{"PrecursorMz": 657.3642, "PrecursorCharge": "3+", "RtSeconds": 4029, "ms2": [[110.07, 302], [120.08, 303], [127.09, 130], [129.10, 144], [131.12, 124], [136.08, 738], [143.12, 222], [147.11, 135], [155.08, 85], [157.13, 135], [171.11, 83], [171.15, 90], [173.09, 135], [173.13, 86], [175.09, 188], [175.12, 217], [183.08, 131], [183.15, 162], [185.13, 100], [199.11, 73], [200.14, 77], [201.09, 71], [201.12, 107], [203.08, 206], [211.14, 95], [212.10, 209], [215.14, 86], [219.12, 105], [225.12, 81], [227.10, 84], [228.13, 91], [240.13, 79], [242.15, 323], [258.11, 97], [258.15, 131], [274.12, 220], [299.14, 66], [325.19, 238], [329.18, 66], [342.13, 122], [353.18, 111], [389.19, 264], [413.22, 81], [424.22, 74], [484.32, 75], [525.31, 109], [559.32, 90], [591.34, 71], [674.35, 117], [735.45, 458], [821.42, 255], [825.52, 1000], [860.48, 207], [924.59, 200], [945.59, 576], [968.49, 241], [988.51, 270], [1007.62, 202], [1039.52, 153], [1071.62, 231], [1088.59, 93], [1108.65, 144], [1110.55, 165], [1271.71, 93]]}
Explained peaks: 147.11 = y(1), 525.31 = y(4), 735.45 = y(6), 945.59 = y(8), 1108.65 = y(9), 1271.71 = y(10), 201.09 = b(2), 258.11 = b(3), 129.10 = y(1)-H2O, 258.15 = y(2)-NH3, 183.08 = b(2)-H2O, 353.18 = b(4)-H2O, 424.22 = b(5)-H2O, 173.09 = a(2), 242.15 = internal-AGI, 329.18 = internal-GIAS, 110.07 = imm H, 136.08 = imm Y
Best hit: EAGIASAVYYPLPLHLQK, probability 0.90
Precursor error: +1.8 ppm
Bond coverage: 8 of 17
Protein match: Aminotransferase class I/II-fold pyridoxal phosphate-dependent enzyme (GQ588_13355, A0A857DMF5)
Residues the ladder does not order: E1-A2, I4-V8, P11-L12, P13-L14, H15-Q17

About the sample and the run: Organism of origin: Dehalobacter restrictus. Digestion of the proteins employed trypsin. Which instrument and fragmentation? Orbitrap Exploris 480 and HCD.